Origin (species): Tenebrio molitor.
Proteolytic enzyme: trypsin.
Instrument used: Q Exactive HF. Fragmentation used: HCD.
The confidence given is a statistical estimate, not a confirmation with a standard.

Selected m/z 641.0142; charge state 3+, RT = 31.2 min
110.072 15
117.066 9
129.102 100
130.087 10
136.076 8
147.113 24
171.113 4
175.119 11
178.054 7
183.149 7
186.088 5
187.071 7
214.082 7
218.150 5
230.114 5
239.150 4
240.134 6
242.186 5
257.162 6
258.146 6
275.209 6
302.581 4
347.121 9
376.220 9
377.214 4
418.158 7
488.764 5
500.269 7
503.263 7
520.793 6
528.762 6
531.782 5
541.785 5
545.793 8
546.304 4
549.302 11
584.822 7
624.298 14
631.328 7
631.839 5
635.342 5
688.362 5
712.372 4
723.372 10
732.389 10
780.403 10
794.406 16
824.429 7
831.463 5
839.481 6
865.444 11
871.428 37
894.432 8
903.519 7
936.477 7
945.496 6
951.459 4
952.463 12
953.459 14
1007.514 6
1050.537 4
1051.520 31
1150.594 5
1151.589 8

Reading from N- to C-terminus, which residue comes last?
Lysine, written K.

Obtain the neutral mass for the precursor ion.
With 1.00728 as the proton mass, (m/z − 1.00728) × 3 = 1920.021 Da.

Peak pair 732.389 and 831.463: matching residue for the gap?
Peak-to-peak difference 99.074; matches valine (V), residue mass 99.068.

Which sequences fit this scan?
- KQQLGQGVHNVGEAVTQK | 0.99

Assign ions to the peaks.
129.10 (y1-H2O), 147.11 (y1), 110.07 (imm H), 130.09 (y1-NH3), 723.37 (b7-NH3), 732.39 (y7), 376.22 (y3), 545.79 (b10^2), 824.43 (y16-NH3^2), 258.15 (y2-NH3), 945.50 (y9), 240.13 (b2-NH3), 839.48 (b8), 257.16 (b2), 635.34 (precursor-NH3^3), 488.76 (b9^2), 688.36 (b13^2), 831.46 (y8), 541.79 (y10^2), 239.15 (b2-H2O), 712.37 (y14^2)

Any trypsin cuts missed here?
Cleavage did not occur after K1; the total is 1.

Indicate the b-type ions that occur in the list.
b2, b8, b9, b10 and b13.

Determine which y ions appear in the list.
y1, y3, y7, y8, y9, y10 and y14.

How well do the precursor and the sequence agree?
Compared with the calculated m/z (641.0132), the error amounts to +1.6 ppm.